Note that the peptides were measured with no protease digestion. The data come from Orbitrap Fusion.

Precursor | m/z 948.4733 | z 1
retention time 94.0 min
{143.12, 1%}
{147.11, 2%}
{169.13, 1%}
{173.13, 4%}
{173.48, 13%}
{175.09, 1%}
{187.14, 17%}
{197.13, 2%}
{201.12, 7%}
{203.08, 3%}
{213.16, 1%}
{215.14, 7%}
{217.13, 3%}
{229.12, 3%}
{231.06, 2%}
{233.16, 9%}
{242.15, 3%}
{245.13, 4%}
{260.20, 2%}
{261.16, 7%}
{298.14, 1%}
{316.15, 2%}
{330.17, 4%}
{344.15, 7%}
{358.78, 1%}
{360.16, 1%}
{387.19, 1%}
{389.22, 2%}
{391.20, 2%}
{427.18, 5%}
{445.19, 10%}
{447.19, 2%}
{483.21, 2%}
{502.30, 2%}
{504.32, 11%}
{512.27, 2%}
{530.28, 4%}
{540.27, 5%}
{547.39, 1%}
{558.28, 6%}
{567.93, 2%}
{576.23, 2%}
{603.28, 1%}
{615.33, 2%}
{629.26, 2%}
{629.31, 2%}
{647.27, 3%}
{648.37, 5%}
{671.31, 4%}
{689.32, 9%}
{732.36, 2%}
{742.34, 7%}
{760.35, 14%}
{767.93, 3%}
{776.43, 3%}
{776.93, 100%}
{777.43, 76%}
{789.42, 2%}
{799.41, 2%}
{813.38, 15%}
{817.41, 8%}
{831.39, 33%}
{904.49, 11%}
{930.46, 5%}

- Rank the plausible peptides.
  TLDDIMAAV, probability 0.99

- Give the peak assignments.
  391.20,y4
215.14,b2
330.17,b3
445.19,b4
558.28,b5
689.32,b6
760.35,b7
831.39,b8
242.15,y3-H2O
427.18,b4-H2O
540.27,b5-H2O
671.31,b6-H2O
742.34,b7-H2O
813.38,b8-H2O
187.14,a2
530.28,a5
732.36,a7
930.46,precursor-H2O
344.15,internal-LDD
360.16,internal-DIM

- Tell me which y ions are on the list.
  y4.